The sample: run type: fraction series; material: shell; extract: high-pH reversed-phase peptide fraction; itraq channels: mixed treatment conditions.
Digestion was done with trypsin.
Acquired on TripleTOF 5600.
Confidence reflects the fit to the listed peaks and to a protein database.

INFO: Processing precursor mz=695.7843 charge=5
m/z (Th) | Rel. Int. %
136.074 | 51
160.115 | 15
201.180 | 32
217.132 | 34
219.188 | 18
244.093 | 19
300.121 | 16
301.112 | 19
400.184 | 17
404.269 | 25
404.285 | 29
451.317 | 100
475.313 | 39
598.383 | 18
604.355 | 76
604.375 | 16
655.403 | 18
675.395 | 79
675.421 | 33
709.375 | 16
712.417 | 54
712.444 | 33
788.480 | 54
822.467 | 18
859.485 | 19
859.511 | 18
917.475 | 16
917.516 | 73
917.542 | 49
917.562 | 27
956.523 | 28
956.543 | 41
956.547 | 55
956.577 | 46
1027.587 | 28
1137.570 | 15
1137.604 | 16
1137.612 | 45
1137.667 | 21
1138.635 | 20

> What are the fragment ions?
y1 451.32
y2 598.38
y3 655.40
y4 712.42
y5 859.51
y6 956.55
y7 1027.59
b1 404.29
b2 475.31
b3 604.36
b4 675.40
b5 788.48
b6 917.52
b8 1137.61
internal-NE 244.09
internal-NEG 301.11
internal-NEGV 400.18
imm(Y) 136.07

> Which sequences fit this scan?
[+304.2054]-VAEALEYGLVGINEGVISTEVAPFGGFK[+304.2054]
Certainty: 0.99
Competing matches: -

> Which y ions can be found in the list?
y1, y2, y3, y4, y5, y6 and y7.

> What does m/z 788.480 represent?
The signal at m/z 788.480 corresponds to b5, namely the first 5 residues (VAEAL), charge 1+.

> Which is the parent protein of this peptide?
Succinate-semialdehyde dehydrogenase (Ahy_A07g035935, A0A445CEU3), residues 482 to 509.

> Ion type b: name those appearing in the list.
b1, b2, b3, b4, b5, b6 and b8.